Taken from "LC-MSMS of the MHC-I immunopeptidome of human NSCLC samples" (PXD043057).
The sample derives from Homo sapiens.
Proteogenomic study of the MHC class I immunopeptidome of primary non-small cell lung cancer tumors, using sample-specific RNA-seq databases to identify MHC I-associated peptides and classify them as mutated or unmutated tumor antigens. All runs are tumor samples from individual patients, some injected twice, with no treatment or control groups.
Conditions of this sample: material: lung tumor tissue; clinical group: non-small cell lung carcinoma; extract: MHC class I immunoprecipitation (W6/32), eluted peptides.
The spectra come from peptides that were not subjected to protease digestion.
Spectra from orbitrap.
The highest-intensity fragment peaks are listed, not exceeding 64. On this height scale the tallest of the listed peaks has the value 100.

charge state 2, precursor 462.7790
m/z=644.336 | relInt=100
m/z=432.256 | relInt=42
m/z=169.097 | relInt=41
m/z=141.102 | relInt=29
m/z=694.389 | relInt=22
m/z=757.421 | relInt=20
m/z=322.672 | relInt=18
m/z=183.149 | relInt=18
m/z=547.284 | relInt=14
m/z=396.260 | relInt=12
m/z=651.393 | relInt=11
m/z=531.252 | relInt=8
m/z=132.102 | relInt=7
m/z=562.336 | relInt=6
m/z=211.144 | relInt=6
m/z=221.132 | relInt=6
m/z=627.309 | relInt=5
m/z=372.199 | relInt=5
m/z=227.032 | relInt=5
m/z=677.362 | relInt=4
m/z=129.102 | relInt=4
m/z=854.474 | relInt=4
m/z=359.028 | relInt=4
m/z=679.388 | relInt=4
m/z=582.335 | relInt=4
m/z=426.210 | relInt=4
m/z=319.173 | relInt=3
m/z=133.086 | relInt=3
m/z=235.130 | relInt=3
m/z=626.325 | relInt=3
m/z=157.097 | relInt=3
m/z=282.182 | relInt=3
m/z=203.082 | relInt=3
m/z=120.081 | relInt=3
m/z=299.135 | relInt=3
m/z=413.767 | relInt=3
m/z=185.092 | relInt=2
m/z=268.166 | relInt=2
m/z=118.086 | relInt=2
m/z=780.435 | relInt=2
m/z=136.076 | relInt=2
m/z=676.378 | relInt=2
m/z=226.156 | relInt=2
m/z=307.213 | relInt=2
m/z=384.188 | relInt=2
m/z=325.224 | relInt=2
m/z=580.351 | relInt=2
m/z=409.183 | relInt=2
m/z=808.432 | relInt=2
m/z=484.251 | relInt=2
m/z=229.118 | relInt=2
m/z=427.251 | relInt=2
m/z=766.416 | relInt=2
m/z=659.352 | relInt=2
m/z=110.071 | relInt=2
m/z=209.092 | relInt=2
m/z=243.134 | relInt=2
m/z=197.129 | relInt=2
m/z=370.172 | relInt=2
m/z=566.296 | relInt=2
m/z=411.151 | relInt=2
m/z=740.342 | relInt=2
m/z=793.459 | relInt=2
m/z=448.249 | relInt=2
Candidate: KPVAPSNVL (prob. 90%)
Modifications: none
Molecular formula: C42H73N11O12
Mass error: -0.6 ppm
Bonds covered: 6 of 8
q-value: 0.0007
Protein's organism: Homo sapiens
Precursor neutral mass: 923.543 Da
Annotation:
m/z=644.336 | relInt=100 | label=n/a
m/z=432.256 | relInt=42 | label=n/a
m/z=169.097 | relInt=41 | label=n/a
m/z=141.102 | relInt=29 | label=n/a
m/z=694.389 | relInt=22 | label=b7
m/z=757.421 | relInt=20 | label=n/a
m/z=322.672 | relInt=18 | label=n/a
m/z=183.149 | relInt=18 | label=n/a
m/z=547.284 | relInt=14 | label=n/a
m/z=396.260 | relInt=12 | label=b4
m/z=651.393 | relInt=11 | label=n/a
m/z=531.252 | relInt=8 | label=n/a
m/z=132.102 | relInt=7 | label=y1
m/z=562.336 | relInt=6 | label=b6-H2O
m/z=211.144 | relInt=6 | label=n/a
m/z=221.132 | relInt=6 | label=n/a
m/z=627.309 | relInt=5 | label=n/a
m/z=372.199 | relInt=5 | label=n/a
m/z=227.032 | relInt=5 | label=n/a
m/z=677.362 | relInt=4 | label=b7-NH3
m/z=129.102 | relInt=4 | label=n/a
m/z=854.474 | relInt=4 | label=n/a
m/z=359.028 | relInt=4 | label=n/a
m/z=679.388 | relInt=4 | label=n/a
m/z=582.335 | relInt=4 | label=n/a
m/z=426.210 | relInt=4 | label=n/a
m/z=319.173 | relInt=3 | label=n/a
m/z=133.086 | relInt=3 | label=n/a
m/z=235.130 | relInt=3 | label=n/a
m/z=626.325 | relInt=3 | label=n/a
m/z=157.097 | relInt=3 | label=n/a
m/z=282.182 | relInt=3 | label=n/a
m/z=203.082 | relInt=3 | label=n/a
m/z=120.081 | relInt=3 | label=n/a
m/z=299.135 | relInt=3 | label=n/a
m/z=413.767 | relInt=3 | label=n/a
m/z=185.092 | relInt=2 | label=n/a
m/z=268.166 | relInt=2 | label=n/a
m/z=118.086 | relInt=2 | label=n/a
m/z=780.435 | relInt=2 | label=n/a
m/z=136.076 | relInt=2 | label=n/a
m/z=676.378 | relInt=2 | label=b7-H2O
m/z=226.156 | relInt=2 | label=b2
m/z=307.213 | relInt=2 | label=b3-H2O
m/z=384.188 | relInt=2 | label=n/a
m/z=325.224 | relInt=2 | label=b3
m/z=580.351 | relInt=2 | label=b6
m/z=409.183 | relInt=2 | label=n/a
m/z=808.432 | relInt=2 | label=n/a
m/z=484.251 | relInt=2 | label=n/a
m/z=229.118 | relInt=2 | label=n/a
m/z=427.251 | relInt=2 | label=n/a
m/z=766.416 | relInt=2 | label=n/a
m/z=659.352 | relInt=2 | label=n/a
m/z=110.071 | relInt=2 | label=n/a
m/z=209.092 | relInt=2 | label=n/a
m/z=243.134 | relInt=2 | label=n/a
m/z=197.129 | relInt=2 | label=n/a
m/z=370.172 | relInt=2 | label=n/a
m/z=566.296 | relInt=2 | label=n/a
m/z=411.151 | relInt=2 | label=n/a
m/z=740.342 | relInt=2 | label=n/a
m/z=793.459 | relInt=2 | label=b8
m/z=448.249 | relInt=2 | label=n/a
Likely also present: APLPDGRSL, charge 2, m/z 463.26; its peaks: b2 = 169.097 | b3 = 282.182 | y4 = 432.256 | y5 = 547.284 | y6 = 644.336 | y7 = 757.421 | y8 = 854.474